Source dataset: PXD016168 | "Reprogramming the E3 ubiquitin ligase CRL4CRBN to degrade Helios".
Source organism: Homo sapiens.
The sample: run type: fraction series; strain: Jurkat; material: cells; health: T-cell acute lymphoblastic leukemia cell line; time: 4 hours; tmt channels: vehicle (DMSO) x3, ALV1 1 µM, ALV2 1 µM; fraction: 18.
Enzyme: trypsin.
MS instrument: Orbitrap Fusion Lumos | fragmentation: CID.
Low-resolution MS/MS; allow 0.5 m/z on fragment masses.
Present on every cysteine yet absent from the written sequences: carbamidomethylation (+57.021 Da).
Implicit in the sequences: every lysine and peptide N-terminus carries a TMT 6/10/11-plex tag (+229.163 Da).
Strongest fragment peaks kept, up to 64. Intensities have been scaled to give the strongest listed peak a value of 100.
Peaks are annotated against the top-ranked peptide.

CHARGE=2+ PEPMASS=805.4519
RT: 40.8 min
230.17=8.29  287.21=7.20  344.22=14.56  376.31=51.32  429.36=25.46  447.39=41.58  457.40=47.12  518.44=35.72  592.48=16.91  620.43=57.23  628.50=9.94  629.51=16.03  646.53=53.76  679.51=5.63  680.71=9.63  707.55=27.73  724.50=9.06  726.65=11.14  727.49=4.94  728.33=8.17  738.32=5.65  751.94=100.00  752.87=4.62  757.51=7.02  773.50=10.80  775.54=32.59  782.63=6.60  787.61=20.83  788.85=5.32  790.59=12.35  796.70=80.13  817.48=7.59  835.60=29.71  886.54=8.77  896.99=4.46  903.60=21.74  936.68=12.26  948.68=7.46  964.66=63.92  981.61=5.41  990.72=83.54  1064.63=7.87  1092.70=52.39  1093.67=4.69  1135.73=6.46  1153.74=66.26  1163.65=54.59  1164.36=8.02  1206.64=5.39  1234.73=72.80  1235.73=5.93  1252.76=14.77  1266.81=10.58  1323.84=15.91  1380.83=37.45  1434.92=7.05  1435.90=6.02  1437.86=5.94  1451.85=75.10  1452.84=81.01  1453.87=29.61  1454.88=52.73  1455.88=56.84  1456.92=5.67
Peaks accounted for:
- b1, 287.21
- b2, 344.22
- y1, 376.31
- a3 or y2-H2O, 429.36
- y2, 447.39
- b3, 457.40
- y3, 518.44
- a4, 592.48
- b4, 620.43
- y4-H2O, 628.50
- y4-NH3, 629.51
- y4, 646.53
- a5, 679.51
- b5, 707.55
- y5-H2O, 757.51
- y5, 775.54
- precursor-H2O(2+), 796.70
- b6-H2O, 817.48
- b6, 835.60
- y6-NH3, 886.54
- y6, 903.60
- b7, 964.66
- y7, 990.72
- a8, 1064.63
- b8, 1092.70
- b8 13C, 1093.67
- y8, 1153.74
- b9, 1163.65
- a10, 1206.64
- b10, 1234.73
- b10 13C, 1235.73
- y9, 1266.81
- y10, 1323.84
Putative peptide: GGLYSQEQAAK (high)
Modifications: only the fixed ones
Formula: C65[13C]8H118N16[15N]2O22
Explained intensity: 62%
Cleavages seen: 10 of 10
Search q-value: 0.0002
Protein match: Guanine nucleotide-binding protein-like 3-like protein (GNL3L, Q9NVN8)
Protein positions: 376-386
Organism: Homo sapiens
Order taken from the database: none